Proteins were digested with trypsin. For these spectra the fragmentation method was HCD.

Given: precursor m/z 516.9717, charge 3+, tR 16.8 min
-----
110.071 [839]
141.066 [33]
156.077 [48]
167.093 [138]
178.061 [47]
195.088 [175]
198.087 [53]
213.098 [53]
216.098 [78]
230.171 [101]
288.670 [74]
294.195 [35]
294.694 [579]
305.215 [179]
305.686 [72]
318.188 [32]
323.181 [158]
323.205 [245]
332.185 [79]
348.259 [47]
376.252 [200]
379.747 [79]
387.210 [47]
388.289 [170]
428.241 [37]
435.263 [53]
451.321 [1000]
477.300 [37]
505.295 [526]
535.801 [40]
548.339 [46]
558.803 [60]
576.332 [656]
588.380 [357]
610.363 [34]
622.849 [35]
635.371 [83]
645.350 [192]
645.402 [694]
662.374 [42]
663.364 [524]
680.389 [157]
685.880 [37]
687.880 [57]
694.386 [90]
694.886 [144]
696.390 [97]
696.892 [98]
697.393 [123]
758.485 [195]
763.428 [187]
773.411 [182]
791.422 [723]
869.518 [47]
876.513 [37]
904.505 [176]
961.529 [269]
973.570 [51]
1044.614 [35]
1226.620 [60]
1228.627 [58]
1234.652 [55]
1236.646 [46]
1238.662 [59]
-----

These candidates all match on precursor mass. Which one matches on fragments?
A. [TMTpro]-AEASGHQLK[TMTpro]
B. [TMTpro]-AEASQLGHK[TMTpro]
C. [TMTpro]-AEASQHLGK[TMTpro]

The answer is B.

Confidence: 99%
Peak identities: 451.321 (y1); 110.071 (imm H); 791.422 (b5); 645.402 (y3); 576.332 (b3); 294.694 (y2++); 505.295 (b2); 663.364 (b4); 588.380 (y2); 961.529 (b7); 323.205 (y3++); 376.252 (b1); 758.485 (y4); 645.350 (b4-H2O); 763.428 (a5); 773.411 (b5-H2O); 305.215 (cleaved tag); 904.505 (b6); 195.088 (internal GH); 167.093 (internal GH-CO); 635.371 (a4); 379.747 (y4++); 216.098 (internal SQ); 435.263 (y5-NH3++); 198.087 (internal SQ-H2O); 973.570 (y6); 348.259 (a1); 869.518 (y5-NH3); 548.339 (a3); 477.300 (a2); 876.513 (a6); 1044.614 (y7)